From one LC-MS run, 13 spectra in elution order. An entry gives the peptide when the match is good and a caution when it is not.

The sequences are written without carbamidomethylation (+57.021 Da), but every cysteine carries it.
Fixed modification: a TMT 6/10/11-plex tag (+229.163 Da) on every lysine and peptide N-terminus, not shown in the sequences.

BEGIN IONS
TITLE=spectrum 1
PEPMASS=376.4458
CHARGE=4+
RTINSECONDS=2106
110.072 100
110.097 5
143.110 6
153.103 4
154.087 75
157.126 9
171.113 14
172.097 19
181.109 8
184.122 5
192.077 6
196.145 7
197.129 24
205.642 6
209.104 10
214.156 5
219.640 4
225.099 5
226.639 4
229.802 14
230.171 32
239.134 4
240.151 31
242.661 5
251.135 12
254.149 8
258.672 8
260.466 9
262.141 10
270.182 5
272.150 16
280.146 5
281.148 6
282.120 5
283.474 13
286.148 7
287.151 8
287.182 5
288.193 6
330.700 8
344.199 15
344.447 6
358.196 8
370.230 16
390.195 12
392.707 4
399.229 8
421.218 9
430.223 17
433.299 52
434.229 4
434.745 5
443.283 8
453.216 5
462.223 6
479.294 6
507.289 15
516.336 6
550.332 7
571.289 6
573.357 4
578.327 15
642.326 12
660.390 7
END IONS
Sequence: M[+15.9949]GHAHSGM[+15.9949]GK
P(correct): 99%
Chemical formula: C56[13C]8H105N17[15N]2O18S2
Precursor error: +0.4 ppm
Organism: Mus musculus
Measured neutral mass: 1501.754 Da
Matched peaks: {"immonium H": 110.072, "whole tag": 230.171, "b5³⁺": 260.466, "internal-HSG": 282.120, "b3²⁺": 286.148, "b2-CH4SO": 370.230, "b5²⁺": 390.195, "y2": 433.299, "b2": 434.229, "b7-H2O²⁺": 453.216, "b7²⁺": 462.223, "b3-CH4SO": 507.289, "y3-CH4SO": 516.336, "b3": 571.289, "y4-CH4SO": 573.357, "b4-CH4SO": 578.327, "b4": 642.326, "y5-CH4SO": 660.390}

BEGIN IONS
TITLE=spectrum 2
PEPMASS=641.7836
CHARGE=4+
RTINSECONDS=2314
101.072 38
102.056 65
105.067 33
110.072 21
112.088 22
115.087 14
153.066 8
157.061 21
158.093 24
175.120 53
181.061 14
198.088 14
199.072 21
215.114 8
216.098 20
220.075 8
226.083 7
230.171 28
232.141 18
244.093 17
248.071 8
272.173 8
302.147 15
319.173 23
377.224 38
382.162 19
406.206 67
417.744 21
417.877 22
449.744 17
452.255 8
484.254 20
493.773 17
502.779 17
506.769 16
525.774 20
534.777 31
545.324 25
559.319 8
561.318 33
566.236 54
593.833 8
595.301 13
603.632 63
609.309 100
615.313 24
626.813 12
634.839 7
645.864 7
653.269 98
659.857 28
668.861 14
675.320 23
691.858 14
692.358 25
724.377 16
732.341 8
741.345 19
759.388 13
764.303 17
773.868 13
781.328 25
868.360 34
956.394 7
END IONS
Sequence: M[+15.9949]LHRDS[+79.9663]TISNESSQSCSSGR
P(correct): 90%
Close rivals: M[+15.9949]LHRDST[+79.9663]ISNESSQSCSSGR (10%)
Chemical formula: C93[13C]4H164N32[15N]O42PS2
Precursor error: +2.2 ppm
Organism: Mus musculus
Measured neutral mass: 2563.105 Da
Matched peaks for the leading candidate: {"immonium Q": 101.072, "immonium E": 102.056, "immonium H": 110.072, "immonium R-NH3": 112.088, "y1-NH3": 158.093, "y1": 175.120, "y2-NH3": 215.114, "whole tag": 230.171, "y2": 232.141, "y3-NH3": 302.147, "y3": 319.173, "y7-H2O²⁺": 382.162, "y4": 406.206, "b5²⁺": 449.744, "b6-H3PO4²⁺": 484.254, "b7-H3PO4²⁺": 534.777, "y5": 566.236, "b9-H3PO4²⁺": 634.839, "y6": 653.269, "b10-H3PO4²⁺": 691.858, "y7-NH3": 764.303, "y7": 781.328, "y8": 868.360}

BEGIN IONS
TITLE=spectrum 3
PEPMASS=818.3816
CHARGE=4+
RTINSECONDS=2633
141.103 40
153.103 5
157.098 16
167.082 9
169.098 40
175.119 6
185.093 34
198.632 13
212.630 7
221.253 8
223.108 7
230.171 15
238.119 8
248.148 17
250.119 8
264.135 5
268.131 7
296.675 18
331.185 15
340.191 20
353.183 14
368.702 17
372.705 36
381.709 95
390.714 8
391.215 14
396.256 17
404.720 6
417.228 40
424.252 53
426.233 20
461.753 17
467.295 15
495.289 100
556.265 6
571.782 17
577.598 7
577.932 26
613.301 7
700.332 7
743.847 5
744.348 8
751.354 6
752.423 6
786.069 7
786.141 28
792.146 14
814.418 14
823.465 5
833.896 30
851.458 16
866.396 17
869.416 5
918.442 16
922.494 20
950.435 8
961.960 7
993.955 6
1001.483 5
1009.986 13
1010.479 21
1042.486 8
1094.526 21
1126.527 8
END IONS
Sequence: GHAPSTAAPAPSPAPM[+15.9949]SSSVQS[+79.9663]DEERQPR
P(correct): 80%
Close rivals: GHAPSTAAPAPSPAPM[+15.9949]SS[+79.9663]SVQSDEERQPR (5%)
Organism: Mus musculus
Measured neutral mass: 3269.497 Da
Matched peaks for the leading candidate: {"internal-AP-CO": 141.103, "internal-PS-CO": 157.098, "internal-PS-H2O": 167.082, "internal-AP": 169.098, "y1": 175.119, "internal-PS": 185.093, "b2²⁺": 212.630, "whole tag": 230.171, "b3²⁺": 248.148, "b4²⁺": 296.675, "b5-H2O²⁺": 331.185, "b5²⁺": 340.191, "internal-PAPS": 353.183, "b6-H2O²⁺": 381.709, "b6²⁺": 390.714, "a2": 396.256, "b7-H2O²⁺": 417.228, "b2": 424.252, "b7²⁺": 426.233, "b8²⁺": 461.753, "a3": 467.295, "b3": 495.289, "y10-H3PO4²⁺": 613.301, "y12-H3PO4²⁺": 700.332, "y13-H3PO4²⁺": 743.847, "y13-H3PO4²⁺ iso1": 744.348, "y6": 814.418, "a7": 823.465, "b7": 851.458, "b8": 922.494, "y9-H3PO4": 1126.527}

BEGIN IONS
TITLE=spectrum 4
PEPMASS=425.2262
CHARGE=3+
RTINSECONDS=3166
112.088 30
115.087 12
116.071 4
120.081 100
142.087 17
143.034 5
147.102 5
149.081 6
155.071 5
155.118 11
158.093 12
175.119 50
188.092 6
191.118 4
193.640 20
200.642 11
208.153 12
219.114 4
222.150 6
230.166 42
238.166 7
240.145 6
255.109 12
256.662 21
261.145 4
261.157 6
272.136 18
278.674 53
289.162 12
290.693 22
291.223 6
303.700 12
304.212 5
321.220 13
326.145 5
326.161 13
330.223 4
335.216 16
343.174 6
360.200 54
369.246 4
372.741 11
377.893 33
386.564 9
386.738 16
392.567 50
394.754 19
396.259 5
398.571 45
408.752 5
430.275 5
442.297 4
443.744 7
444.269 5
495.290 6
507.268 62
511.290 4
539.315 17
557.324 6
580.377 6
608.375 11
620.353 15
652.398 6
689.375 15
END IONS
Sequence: RTS[+79.9663]LFANR
P(correct): 90%
Close rivals: RT[+79.9663]SLFANR (5%)
Chemical formula: C49[13C]4H90N16[15N]O17P
Precursor error: +2.0 ppm
Organism: Mus musculus
Measured neutral mass: 1272.657 Da
Matched peaks for the leading candidate: {"immonium R-NH3": 112.088, "immonium F": 120.081, "y1-NH3": 158.093, "y1": 175.119, "internal-FA-CO": 191.118, "b1²⁺": 193.640, "internal-FA": 219.114, "y2-NH3": 272.136, "b3-H3PO4²⁺": 278.674, "y2": 289.162, "b4-H3PO4²⁺": 335.216, "y3-NH3": 343.174, "y3": 360.200, "precursor-H3PO4³⁺": 392.567, "b5-H3PO4²⁺": 408.752, "b6-H3PO4²⁺": 444.269, "y4": 507.268, "y5": 620.353, "y6-H3PO4": 689.375}

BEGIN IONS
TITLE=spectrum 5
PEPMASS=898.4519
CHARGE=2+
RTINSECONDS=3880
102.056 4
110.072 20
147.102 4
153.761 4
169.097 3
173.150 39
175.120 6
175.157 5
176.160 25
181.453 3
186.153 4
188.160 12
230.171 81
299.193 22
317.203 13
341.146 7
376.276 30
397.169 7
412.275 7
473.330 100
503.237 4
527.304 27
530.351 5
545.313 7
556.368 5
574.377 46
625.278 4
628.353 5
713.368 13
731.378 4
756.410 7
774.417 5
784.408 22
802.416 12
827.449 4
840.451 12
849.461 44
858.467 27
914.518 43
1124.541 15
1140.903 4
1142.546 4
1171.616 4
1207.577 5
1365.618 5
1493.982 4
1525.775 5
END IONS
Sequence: S[+79.9663]LDEGAPQDTPK
P(correct): 99%
Chemical formula: C68[13C]8H125N16[15N]2O29P
Precursor error: +4.8 ppm
Organism: Mus musculus
Measured neutral mass: 1794.889 Da
Matched peaks: {"immonium E": 102.056, "internal-AP": 169.097, "whole tag": 230.171, "internal-PQD": 341.146, "y1": 376.276, "b1": 397.169, "b2-H3PO4": 412.275, "y2": 473.330, "b3-H3PO4": 527.304, "y3-H2O": 556.368, "y3": 574.377, "b3": 625.278, "b5-H3PO4": 713.368, "b6-H3PO4": 784.408, "precursor-H3PO4²⁺": 849.461, "y6": 914.518, "b9-H3PO4": 1124.541, "y9": 1171.616}

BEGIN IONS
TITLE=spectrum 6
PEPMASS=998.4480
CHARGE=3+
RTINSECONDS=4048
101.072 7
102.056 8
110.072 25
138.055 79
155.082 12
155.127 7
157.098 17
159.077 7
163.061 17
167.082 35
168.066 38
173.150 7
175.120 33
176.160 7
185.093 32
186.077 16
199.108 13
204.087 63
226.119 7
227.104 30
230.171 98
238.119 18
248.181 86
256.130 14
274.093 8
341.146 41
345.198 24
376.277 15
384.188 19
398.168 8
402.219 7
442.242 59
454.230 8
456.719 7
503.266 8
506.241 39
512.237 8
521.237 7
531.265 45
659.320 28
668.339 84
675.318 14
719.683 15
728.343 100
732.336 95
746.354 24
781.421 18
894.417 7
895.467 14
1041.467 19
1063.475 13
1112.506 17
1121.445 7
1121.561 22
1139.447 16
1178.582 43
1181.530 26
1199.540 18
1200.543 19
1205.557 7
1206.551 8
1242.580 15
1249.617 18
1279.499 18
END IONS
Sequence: DGEQS[+79.9663]PSEASPSAQAGPENIPEPM[+15.9949]SR
P(correct): 70%
Close rivals: DGEQSPS[+79.9663]EASPSAQAGPENIPEPM[+15.9949]SR (20%)
Organism: Mus musculus
Measured neutral mass: 2992.322 Da
Matched peaks for the leading candidate: {"immonium Q": 101.072, "immonium E": 102.056, "y1": 175.120, "internal-AGP": 226.119, "whole tag": 230.171, "internal-ASP-H2O": 238.119, "internal-ASP": 256.130, "internal-PEN": 341.146, "b1": 345.198, "internal-PSAQ": 384.188, "internal-GPEN": 398.168, "b2": 402.219, "y4-CH4SO": 442.242, "internal-PENI": 454.230, "a3": 503.266, "y4": 506.241, "b3": 531.265, "b4": 659.320, "y6-CH4SO": 668.339, "b5-H3PO4": 728.343, "y6": 732.336, "y7-CH4SO": 781.421, "y8-CH4SO": 895.467, "b8-H3PO4": 1041.467, "b9-H3PO4": 1112.506, "b8-H2O": 1121.445, "y10-CH4SO": 1121.561, "b8": 1139.447, "y11-CH4SO": 1178.582, "b10-H3PO4": 1199.540, "b10-H3PO4 iso1": 1200.543, "y11": 1242.580, "y12-CH4SO": 1249.617, "b10-H2O": 1279.499}

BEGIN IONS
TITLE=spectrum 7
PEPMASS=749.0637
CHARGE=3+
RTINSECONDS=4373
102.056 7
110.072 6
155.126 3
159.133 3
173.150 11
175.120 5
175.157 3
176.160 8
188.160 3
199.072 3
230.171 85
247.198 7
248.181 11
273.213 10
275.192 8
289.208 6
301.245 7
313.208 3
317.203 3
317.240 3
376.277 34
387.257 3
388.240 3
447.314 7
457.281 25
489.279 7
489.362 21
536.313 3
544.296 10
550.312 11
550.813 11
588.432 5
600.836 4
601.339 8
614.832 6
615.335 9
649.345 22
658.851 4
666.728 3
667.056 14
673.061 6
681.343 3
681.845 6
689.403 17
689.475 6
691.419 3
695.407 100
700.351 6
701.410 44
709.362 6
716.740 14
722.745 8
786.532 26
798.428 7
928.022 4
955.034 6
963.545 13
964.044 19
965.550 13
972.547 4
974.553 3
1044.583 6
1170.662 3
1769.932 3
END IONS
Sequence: M[+15.9949]QKDGEES[+79.9663]PTVLK
P(correct): 90%
Chemical formula: C85[13C]12H165N19[15N]3O33PS
Precursor error: +0.5 ppm
Organism: Mus musculus
Measured neutral mass: 2244.169 Da
Matched peaks: {"immonium E": 102.056, "whole tag": 230.171, "y1": 376.277, "b4²⁺": 489.279, "y2": 489.362, "y3": 588.432, "b8-H3PO4²⁺": 681.343, "y4": 689.475, "y5": 786.532, "y9-H3PO4": 1170.662}

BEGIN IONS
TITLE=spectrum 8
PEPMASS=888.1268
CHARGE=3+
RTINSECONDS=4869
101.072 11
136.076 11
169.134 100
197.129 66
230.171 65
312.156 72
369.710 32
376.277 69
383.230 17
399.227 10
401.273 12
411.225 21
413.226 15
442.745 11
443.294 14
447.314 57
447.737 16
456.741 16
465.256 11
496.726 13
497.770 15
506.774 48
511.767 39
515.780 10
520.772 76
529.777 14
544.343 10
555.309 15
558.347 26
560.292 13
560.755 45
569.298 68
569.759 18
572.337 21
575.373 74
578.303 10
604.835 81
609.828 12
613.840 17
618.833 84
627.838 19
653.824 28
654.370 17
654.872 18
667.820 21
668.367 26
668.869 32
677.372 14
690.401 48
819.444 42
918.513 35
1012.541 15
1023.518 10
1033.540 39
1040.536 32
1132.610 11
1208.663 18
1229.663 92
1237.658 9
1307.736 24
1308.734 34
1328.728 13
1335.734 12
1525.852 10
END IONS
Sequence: GREPS[+79.9663]SSQPVVPVDVEDQAK
P(correct): 90%
Close rivals: GREPSS[+79.9663]SQPVVPVDVEDQAK (10%)
Chemical formula: C105[13C]8H187N28[15N]2O41P
Precursor error: +6.3 ppm
Organism: Mus musculus
Measured neutral mass: 2661.359 Da
Matched peaks for the leading candidate: {"immonium Q": 101.072, "internal-PV-CO": 169.134, "internal-PV": 197.129, "whole tag": 230.171, "internal-PVD": 312.156, "b5-H3PO4²⁺": 369.710, "y1": 376.277, "internal-VPVD": 411.225, "b6-H3PO4²⁺": 413.226, "b2": 443.294, "y2": 447.314, "b7-H3PO4²⁺": 456.741, "b7-H2O²⁺": 496.726, "b8-H3PO4²⁺": 520.772, "a3": 544.343, "b3-NH3": 555.309, "y3-NH3": 558.347, "b8-H2O²⁺": 560.755, "b9-H3PO4²⁺": 569.298, "b8²⁺": 569.759, "b3": 572.337, "y3": 575.373, "b10-H3PO4²⁺": 618.833, "b10²⁺": 667.820, "b11-H3PO4²⁺": 668.367, "b11-H3PO4²⁺ iso1": 668.869, "y4": 690.401, "y5": 819.444, "y6": 918.513, "y7": 1033.540, "b8-H3PO4": 1040.536, "y8": 1132.610, "y9": 1229.663, "y10": 1328.728, "b11-H3PO4": 1335.734}

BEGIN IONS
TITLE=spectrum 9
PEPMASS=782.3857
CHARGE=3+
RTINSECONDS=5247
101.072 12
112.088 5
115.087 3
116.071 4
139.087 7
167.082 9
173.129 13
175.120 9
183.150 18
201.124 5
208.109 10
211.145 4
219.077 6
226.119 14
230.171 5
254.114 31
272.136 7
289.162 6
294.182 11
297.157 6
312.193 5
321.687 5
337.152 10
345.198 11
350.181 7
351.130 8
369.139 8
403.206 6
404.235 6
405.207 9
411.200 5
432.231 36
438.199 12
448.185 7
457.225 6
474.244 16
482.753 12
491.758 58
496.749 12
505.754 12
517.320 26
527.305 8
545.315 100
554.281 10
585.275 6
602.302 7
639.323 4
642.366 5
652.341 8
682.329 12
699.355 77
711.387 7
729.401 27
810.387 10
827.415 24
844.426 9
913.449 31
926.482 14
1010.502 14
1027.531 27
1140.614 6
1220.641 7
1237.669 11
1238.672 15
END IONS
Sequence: DSLPSDS[+79.9663]PPITVQPQANNR
P(correct): 99%
Chemical formula: C93[13C]4H159N27[15N]O37P
Precursor error: +3.8 ppm
Organism: Mus musculus
Measured neutral mass: 2344.135 Da
Matched peaks: {"immonium Q": 101.072, "immonium R-NH3": 112.088, "internal-SL-CO": 173.129, "y1": 175.120, "internal-LP-CO": 183.150, "internal-SL": 201.124, "internal-LP": 211.145, "internal-QP": 226.119, "whole tag": 230.171, "y2-NH3": 272.136, "y2": 289.162, "internal-PIT-H2O": 294.182, "internal-PQA": 297.157, "internal-PIT": 312.193, "b1": 345.198, "y6²⁺": 350.181, "y3": 403.206, "a2": 404.235, "internal-PQAN": 411.200, "b2": 432.231, "y4": 474.244, "y9-NH3²⁺": 505.754, "a3": 517.320, "b3-H2O": 527.305, "b3": 545.315, "y5-NH3": 585.275, "y5": 602.302, "b4": 642.366, "y6-NH3": 682.329, "y6": 699.355, "b5-H2O": 711.387, "b5": 729.401, "y7-NH3": 810.387, "y7": 827.415, "b6": 844.426, "b7-H3PO4": 913.449, "y8": 926.482, "b8-H3PO4": 1010.502, "y9": 1027.531, "y10": 1140.614, "b10-H3PO4": 1220.641, "y11": 1237.669, "y11 iso1": 1238.672}

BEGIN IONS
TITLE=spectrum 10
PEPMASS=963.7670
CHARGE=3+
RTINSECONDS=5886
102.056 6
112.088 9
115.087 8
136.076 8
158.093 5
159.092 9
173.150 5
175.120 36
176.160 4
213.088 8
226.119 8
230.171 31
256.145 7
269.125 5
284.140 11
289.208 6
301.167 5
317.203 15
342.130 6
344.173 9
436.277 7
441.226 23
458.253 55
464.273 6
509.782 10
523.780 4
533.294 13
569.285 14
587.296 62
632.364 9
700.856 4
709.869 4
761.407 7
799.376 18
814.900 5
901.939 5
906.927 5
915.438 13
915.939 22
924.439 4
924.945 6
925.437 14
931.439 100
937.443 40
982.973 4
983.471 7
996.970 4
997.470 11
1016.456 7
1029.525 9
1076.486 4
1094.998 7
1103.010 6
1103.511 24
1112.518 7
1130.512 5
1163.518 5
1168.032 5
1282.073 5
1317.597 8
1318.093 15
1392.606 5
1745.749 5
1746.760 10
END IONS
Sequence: SFS[+79.9663]VEREPQENNSNYPDEPWR
P(correct): 99%
Chemical formula: C119[13C]4H179N33[15N]O45P
Precursor error: +6.4 ppm
Organism: Mus musculus
Measured neutral mass: 2888.279 Da
Matched peaks: {"immonium E": 102.056, "immonium R-NH3": 112.088, "immonium Y": 136.076, "y1-NH3": 158.093, "immonium W": 159.092, "y1": 175.120, "internal-PD": 213.088, "internal-PQ": 226.119, "whole tag": 230.171, "internal-PW-CO": 256.145, "internal-PW": 284.140, "a1": 289.208, "b1": 317.203, "internal-PDE": 342.130, "y2-NH3": 344.173, "a2": 436.277, "y3-NH3": 441.226, "y3": 458.253, "b2": 464.273, "b7-H3PO4²⁺": 523.780, "b3-H3PO4": 533.294, "y4-H2O": 569.285, "y4": 587.296, "b4-H3PO4": 632.364, "b10-H3PO4²⁺": 700.856, "b5-H3PO4": 761.407, "y6": 799.376, "b12-H3PO4²⁺": 814.900, "b14-H3PO4²⁺": 915.438, "b14-H3PO4²⁺ iso1": 915.939, "b15-H3PO4²⁺": 996.970, "b6-H2O": 997.470, "y8": 1076.486, "b17-H3PO4²⁺": 1103.010, "y9": 1163.518, "y14": 1745.749}

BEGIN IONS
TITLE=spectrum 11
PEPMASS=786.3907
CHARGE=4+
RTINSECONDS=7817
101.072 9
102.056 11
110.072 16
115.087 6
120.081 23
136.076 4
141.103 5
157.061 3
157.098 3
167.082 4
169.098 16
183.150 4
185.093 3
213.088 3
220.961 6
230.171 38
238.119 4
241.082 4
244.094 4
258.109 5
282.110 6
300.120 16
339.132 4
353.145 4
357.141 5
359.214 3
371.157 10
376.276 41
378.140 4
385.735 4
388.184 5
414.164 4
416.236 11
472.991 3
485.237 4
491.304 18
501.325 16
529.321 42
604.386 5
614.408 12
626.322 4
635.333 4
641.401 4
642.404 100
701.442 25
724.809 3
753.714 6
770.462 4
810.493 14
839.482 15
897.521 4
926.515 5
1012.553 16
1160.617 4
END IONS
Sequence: EGLLPASDQEAGGPSDIFSSSS[+79.9663]PLDK
P(correct): 85%
Chemical formula: C127[13C]8H215N30[15N]2O51P
Precursor error: +5.6 ppm
Organism: Mus musculus
Measured neutral mass: 3141.534 Da
Matched peaks: {"immonium Q": 101.072, "immonium E": 102.056, "immonium F": 120.081, "internal-PA-CO": 141.103, "internal-PS-CO": 157.098, "internal-PS-H2O": 167.082, "internal-PA": 169.098, "internal-PS": 185.093, "whole tag": 230.171, "internal-DQ": 244.094, "internal-QE": 258.109, "internal-PSD-H2O": 282.110, "internal-PSD": 300.120, "internal-GPSD": 357.141, "b1": 359.214, "internal-PASD": 371.157, "y1": 376.276, "y5-H3PO4²⁺": 385.735, "b2": 416.236, "y2": 491.304, "a3": 501.325, "b3": 529.321, "y3": 604.386, "a4": 614.408, "b4": 642.404, "y4": 701.442, "y5-H3PO4": 770.462, "b6": 810.493, "b7": 897.521, "b8": 1012.553}

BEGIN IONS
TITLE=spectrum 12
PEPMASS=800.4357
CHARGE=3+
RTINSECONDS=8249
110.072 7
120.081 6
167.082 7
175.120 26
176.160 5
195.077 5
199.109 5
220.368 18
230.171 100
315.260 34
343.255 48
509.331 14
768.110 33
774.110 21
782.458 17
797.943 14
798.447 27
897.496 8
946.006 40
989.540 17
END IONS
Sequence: LPS[+79.9663]PTPENKDLFFVTR
P(correct): 75%
Close rivals: LPSPT[+79.9663]PENKDLFFVTR (15%)
Organism: Mus musculus
Measured neutral mass: 2398.285 Da
Matched peaks for the leading candidate: {"immonium F": 120.081, "y1": 175.120, "whole tag": 230.171, "a1": 315.260, "b1": 343.255, "b3-H3PO4": 509.331, "y6": 782.458, "y11²⁺": 797.943, "y11²⁺ iso1": 798.447, "y7": 897.496}

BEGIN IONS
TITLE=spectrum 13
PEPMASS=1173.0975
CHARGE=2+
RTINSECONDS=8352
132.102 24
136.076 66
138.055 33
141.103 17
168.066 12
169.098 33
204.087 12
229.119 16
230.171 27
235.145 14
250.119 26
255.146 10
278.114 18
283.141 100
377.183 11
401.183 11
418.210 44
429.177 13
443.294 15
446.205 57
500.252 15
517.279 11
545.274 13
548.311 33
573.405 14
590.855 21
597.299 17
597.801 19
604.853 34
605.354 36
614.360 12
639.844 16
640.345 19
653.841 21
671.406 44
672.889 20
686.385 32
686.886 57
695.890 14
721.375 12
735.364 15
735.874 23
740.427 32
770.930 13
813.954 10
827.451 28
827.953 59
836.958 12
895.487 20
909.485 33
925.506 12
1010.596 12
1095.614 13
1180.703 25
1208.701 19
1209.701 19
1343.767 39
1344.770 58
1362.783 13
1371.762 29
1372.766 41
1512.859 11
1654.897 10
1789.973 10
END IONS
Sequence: GRLDS[+79.9663]GQLGLYPANYVEAI
P(correct): 99%
Chemical formula: C99[13C]4H163N25[15N]O34P
Precursor error: +5.9 ppm
Organism: Mus musculus
Measured neutral mass: 2344.180 Da
Matched peaks: {"y1": 132.102, "immonium Y": 136.076, "whole tag": 230.171, "internal-PAN": 283.141, "internal-NYV": 377.183, "b2": 443.294, "internal-YPAN": 446.205, "internal-PANYV": 545.274, "b9-H3PO4²⁺": 548.311, "b9²⁺": 597.299, "b9²⁺ iso1": 597.801, "b10-H3PO4²⁺": 604.853, "b10-H3PO4²⁺ iso1": 605.354, "b10²⁺": 653.841, "b4": 671.406, "b11-H3PO4²⁺": 686.385, "b5-H3PO4": 740.427, "b14-H3PO4²⁺": 827.451, "b7-H3PO4": 925.506, "b9-H3PO4": 1095.614, "b10-H3PO4": 1208.701, "b10-H3PO4 iso1": 1209.701, "b11-H3PO4": 1371.762, "b11-H3PO4 iso1": 1372.766}

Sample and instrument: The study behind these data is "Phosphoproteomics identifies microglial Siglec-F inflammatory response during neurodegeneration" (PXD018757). Material from Mus musculus was analysed. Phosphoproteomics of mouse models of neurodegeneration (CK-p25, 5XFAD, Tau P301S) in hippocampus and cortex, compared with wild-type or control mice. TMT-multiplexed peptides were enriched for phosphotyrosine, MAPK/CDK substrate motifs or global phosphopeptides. Experimental condition: method: TMT labelled, phosphopeptide enrichment, LC-MS/MS. Digestion of the proteins employed trypsin. The peptide ions were fragmented by HCD.